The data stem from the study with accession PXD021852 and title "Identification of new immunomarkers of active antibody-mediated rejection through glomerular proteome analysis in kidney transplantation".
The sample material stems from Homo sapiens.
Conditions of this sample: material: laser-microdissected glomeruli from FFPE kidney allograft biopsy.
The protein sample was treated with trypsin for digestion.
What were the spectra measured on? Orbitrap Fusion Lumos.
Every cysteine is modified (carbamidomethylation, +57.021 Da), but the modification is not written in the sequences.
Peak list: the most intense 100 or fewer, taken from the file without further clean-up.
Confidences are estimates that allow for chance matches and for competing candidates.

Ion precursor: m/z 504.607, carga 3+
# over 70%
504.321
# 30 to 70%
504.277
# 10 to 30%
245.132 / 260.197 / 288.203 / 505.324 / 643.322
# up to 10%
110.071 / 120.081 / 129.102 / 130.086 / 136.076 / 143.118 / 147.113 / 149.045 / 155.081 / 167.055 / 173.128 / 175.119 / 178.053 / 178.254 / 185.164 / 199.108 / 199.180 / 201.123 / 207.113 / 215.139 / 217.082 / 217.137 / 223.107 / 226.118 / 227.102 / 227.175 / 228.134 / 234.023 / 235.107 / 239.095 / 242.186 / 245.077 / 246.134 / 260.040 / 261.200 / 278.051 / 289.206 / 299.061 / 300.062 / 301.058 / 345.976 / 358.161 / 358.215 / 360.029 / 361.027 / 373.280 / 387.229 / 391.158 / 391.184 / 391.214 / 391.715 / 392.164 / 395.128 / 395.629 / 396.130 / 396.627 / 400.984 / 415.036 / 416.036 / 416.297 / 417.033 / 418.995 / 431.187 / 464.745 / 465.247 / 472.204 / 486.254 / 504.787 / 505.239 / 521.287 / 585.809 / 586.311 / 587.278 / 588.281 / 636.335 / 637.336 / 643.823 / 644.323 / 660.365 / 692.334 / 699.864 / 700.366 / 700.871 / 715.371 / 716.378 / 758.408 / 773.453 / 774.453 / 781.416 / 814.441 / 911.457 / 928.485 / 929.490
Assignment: IIDELNVKPEGT(fo)R
Est. probability: 85%
Alternatives: something unlisted (15%)
PTMs: formylation on T12
Chemical formula: C65H110N18O23
Explained intensity: 19%
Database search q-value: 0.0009
From protein: Collagen alpha-3(VI) chain (COL6A3, P12111)
Residues: 862-874
Protein's organism: Homo sapiens
Residues whose order the peaks leave open: P9-T12
Assigned peaks:
175.119 y1
199.180 a2
227.175 b2
358.161 int IDE
464.745 y8++
465.247 y8++ iso1
472.204 int DELN
521.287 y9++
585.809 y10++
586.311 y10++ iso1
587.278 y5
588.281 y5 iso1
643.322 y11++
643.823 y11++ iso1
644.323 y11++ iso2
699.864 y12++
700.366 y12++ iso1
700.871 y12++ iso2
715.371 y6
716.378 y6 iso1
814.441 y7
911.457 y8-NH3
928.485 y8
929.490 y8 iso1